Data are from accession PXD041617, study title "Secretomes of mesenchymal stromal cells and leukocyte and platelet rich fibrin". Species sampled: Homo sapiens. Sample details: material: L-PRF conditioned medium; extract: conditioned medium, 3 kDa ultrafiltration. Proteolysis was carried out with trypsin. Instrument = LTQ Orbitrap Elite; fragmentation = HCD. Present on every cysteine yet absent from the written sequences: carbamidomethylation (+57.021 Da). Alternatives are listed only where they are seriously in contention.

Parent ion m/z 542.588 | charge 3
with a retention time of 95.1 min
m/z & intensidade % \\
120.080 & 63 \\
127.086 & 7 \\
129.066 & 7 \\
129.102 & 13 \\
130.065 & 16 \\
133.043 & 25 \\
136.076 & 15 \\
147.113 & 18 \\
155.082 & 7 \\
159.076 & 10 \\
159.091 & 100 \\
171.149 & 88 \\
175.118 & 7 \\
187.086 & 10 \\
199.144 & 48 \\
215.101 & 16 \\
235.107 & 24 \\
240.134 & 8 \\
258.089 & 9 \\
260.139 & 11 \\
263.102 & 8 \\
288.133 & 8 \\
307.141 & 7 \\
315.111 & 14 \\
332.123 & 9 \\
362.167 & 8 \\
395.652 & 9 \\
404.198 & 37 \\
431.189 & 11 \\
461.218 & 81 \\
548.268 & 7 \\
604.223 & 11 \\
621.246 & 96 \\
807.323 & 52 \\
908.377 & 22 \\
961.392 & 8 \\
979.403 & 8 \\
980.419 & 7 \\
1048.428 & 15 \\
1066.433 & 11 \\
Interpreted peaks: 147.113 (y1); 307.141 (y2); 404.198 (y3); 461.218 (y4); 621.246 (y5); 807.323 (y6); 908.377 (y7); 979.403 (y8); 1066.433 (y9); 199.144 (b2); 129.102 (y1-H2O); 604.223 (y5-NH3); 395.652 (y6-NH3++); 961.392 (y8-H2O); 1048.428 (y9-H2O); 171.149 (a2); 127.086 (GP-CO internal); 155.082 (GP internal); 159.076 (SA internal); 215.101 (VD internal); 235.107 (FS internal); 258.089 (PC internal); 260.139 (TW-CO internal); 263.102 (DF internal); 288.133 (TW internal); 315.111 (CGP internal); 120.080 (immonium F); 133.043 (immonium C(cam)); 159.091 (immonium W)
Rank 1: VVVDFSATWCGPCK
Match probability: 99%
Modified residues: only the fixed ones
Calculated monoisotopic mass: 1624.7378 Da
Matched intensity: 89%
Bonds covered: 10 of 13
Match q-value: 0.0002
Order not fixed by the main ion series: V3-F5